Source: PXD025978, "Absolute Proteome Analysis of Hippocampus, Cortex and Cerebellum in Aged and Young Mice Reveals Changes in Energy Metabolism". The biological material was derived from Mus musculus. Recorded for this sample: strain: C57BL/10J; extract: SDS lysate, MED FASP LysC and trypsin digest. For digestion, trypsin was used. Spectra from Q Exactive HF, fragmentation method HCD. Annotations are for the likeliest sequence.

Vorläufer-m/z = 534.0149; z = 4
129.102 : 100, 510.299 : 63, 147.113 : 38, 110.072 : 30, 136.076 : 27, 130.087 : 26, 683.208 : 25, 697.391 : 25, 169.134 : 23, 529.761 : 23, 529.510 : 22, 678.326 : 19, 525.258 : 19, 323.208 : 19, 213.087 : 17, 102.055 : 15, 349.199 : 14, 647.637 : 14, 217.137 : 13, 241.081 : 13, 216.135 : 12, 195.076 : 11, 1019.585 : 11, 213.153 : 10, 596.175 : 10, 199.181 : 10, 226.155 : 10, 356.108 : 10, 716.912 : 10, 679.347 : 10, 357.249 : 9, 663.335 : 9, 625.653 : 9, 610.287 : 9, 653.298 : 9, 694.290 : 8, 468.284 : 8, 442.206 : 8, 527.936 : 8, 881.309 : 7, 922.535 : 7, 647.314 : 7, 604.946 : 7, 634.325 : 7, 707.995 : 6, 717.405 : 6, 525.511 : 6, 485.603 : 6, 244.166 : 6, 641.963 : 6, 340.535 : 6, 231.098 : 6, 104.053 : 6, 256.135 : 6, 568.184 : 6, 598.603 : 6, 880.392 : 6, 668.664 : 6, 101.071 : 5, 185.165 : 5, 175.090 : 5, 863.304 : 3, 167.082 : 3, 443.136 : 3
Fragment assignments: 147.113 y1; 357.249 y3; 697.391 y6; 349.199 y6^2; 922.535 y8; 1019.585 y9; 510.299 y9^2; 340.535 y9^3; 716.912 y13^2; 625.653 y17^3; 668.664 y18^3; 129.102 y1-H2O; 130.087 y1-NH3; 468.284 y4-NH3; 241.081 b2-H2O; 356.108 b3-H2O; 596.175 b5-H2O; 683.208 b6-H2O; 881.309 b8-H2O; 880.392 b16-NH3^2; 102.055 a1; 231.098 a2; 529.510 parent-H2O^4; 529.761 parent-NH3^4; 213.087 int(PD); 216.135 int(SK); 226.155 int(KP); 323.208 int(KPP); 443.136 int(DCHS); 101.071 imm. Q; 110.072 imm. H
Possible peptides:
#1 EEDCHSPTSKPPKPDQPLK (90%)
Mods: none; Molecular formula: C91H145N25O32S; Calculated monoisotopic mass: 2132.0208 Da; Error: +4.5 ppm; Share of listed intensity explained: 65%; From protein: Eukaryotic translation initiation factor 4B (Eif4b, Q8BGD9); Position in protein: 454-472; Organism: Mus musculus; Observed mass: 2132.030 Da; Order not shown by the fragments: D3-S6, P7-K10, P12-K13, P14-Q16, P17-L18